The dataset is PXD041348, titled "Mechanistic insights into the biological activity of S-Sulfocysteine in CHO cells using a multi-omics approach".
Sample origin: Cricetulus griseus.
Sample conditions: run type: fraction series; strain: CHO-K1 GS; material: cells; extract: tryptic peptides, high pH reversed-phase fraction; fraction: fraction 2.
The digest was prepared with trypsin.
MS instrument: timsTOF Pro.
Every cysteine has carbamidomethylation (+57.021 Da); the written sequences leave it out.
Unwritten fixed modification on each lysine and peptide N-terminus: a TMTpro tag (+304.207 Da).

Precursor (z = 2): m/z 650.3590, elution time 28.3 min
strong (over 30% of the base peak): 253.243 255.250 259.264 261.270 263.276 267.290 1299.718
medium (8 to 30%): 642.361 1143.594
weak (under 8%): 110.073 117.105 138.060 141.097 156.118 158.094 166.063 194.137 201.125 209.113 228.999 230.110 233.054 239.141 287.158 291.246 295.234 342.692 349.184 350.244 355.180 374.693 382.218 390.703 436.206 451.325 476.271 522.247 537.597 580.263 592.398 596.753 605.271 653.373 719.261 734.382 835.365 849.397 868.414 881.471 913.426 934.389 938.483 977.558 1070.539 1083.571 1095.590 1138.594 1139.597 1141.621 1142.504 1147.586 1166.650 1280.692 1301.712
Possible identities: {"GGGGGGSDK": "60%"}
Neutral mass: 1298.703 Da
Explained peaks: 451.325 [y1]; 476.271 [b3]; 653.373 [y3]; 734.382 [b7]; 849.397 [b8]; 881.471 [y7]; 938.483 [y8]; 1299.718 [prec]